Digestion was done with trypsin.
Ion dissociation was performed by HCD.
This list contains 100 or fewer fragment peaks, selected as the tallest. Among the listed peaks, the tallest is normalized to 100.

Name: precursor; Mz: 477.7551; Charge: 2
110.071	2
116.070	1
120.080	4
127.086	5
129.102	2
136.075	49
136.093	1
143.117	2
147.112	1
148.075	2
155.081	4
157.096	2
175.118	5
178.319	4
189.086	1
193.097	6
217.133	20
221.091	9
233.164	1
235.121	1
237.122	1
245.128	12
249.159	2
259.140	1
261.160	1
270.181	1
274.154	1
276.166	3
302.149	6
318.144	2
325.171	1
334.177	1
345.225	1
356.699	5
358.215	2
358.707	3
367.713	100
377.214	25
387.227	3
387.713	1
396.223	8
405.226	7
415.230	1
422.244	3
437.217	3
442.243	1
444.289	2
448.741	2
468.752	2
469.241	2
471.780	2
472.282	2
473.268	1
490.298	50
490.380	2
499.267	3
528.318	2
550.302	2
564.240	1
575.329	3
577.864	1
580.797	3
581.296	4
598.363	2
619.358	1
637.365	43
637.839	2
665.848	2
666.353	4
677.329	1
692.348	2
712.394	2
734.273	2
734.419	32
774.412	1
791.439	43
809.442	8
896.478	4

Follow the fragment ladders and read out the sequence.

The precursor ion (m/z 477.7551, charge 2+) has a neutral mass of 953.496 Da.

y ladder, starting at 19.018 for water plus a proton, read from the C-terminus:
y1 175.118: +156.100 = R
y2 276.166: +101.048 = T
y3 377.214: +101.048 = T
y4 490.298: +113.084 = L/I
y5 637.365: +147.067 = F
y6 734.419: +97.054 = P
y7 791.439: +57.020 = G
From the end of the y ladder to the whole peptide (MH+): 163.06 = Y

Series: b; read from: N-terminus; start: a proton (1.007):
b2 221.091: +220.084 = possibly G + Y
b3 318.144: +97.053 = P

The peptide in the match is YGPFLTTR, at 953.497 Da by calculation. Telling L from I takes more than these masses.

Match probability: 0.99
Explained peaks: 367.71: y6(2+); 490.30: y4; 136.08: Imm-Y; 637.37: y5; 791.44: y7; 734.42: y6; 377.21: y3; 217.13: internal PF-CO; 245.13: internal PF; 221.09: b2; 396.22: y7(2+); 302.15: internal GPF; 193.10: a2; 175.12: y1; 127.09: internal GP-CO; 120.08: Imm-F; 155.08: internal GP; 358.71: y6-H2O(2+); 276.17: y2; 468.75: p-H2O(2+); 358.22: internal PFL; 318.14: b3; 469.24: p-NH3(2+); 774.41: y7-NH3; 387.71: y7-NH3(2+); 619.36: y5-H2O; 259.14: y2-NH3; 233.16: internal FL-CO; 261.16: internal FL; 415.23: internal GPFL; 473.27: y4-NH3
Looks chimeric with: VGLYTSPHMVAVR (3+), giving 157.10: b2; 270.18: b3; 345.23: y3; 444.29: y4; 575.33: y5; 712.39: y6; 809.44: y7; 896.48: y8